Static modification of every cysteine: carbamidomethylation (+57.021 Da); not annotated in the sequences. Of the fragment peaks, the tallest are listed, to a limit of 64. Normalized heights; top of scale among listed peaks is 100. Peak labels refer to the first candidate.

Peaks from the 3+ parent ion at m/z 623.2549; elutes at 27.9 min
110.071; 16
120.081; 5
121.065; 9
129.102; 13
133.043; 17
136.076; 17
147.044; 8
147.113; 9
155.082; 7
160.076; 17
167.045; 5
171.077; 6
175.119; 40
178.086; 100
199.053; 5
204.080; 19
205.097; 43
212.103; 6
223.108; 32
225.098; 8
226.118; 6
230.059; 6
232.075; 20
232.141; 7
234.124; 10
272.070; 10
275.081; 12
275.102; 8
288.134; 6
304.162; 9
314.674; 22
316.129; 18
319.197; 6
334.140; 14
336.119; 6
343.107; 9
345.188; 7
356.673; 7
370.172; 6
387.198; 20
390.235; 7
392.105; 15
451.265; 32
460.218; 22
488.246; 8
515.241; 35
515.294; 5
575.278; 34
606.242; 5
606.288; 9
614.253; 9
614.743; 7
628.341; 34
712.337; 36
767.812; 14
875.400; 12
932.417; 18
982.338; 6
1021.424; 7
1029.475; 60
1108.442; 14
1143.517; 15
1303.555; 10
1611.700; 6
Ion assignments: y1 = 175.119 | y3 = 387.198 | y4 = 488.246 | y5 = 575.278 | y6 = 712.337 | y6(2+) = 356.673 | y7 = 875.400 | y8 = 932.417 | y9 = 1029.475 | y9(2+) = 515.241 | y10 = 1143.517 | y11 = 1303.555 | y13(2+) = 767.812 | b2 = 334.140 | y3-NH3 = 370.172 | b2-H2O = 316.129 | a1 = 178.086 | internal PG = 155.082 | internal CA-CO = 204.080 | internal NP = 212.103 | internal HS = 225.098 | internal CA = 232.075 | internal CN = 275.081 | internal CAC = 392.105 | imm(H) = 110.071 | imm(C(cam)) = 133.043 | imm(Y) = 136.076
Best candidate: (+42.01)-YQCACNPGYHSTPDR
Confidence in the match: 0.99
Mods: acetylation on the N-terminus; Molecular formula: C77H110N24O27S2; Calculated monoisotopic mass: 1866.7414 Da; Precursor mass error: +0.8 ppm; Explained intensity: 58%; Bonds covered: 11 of 14; Protein: Fibrillin-1 (FBN1, P35555); Residues: 1178-1192

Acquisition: Sample species: Homo sapiens. Experimental condition: clinical group: histologically normal; time: adult; material: testis; extract: SDS-PAGE gel protein fractionation; method: gel fractionation, LTQ Orbitrap Elite; fraction: 01. Enzymatic digestion was performed using trypsin. The fragments were produced by HCD.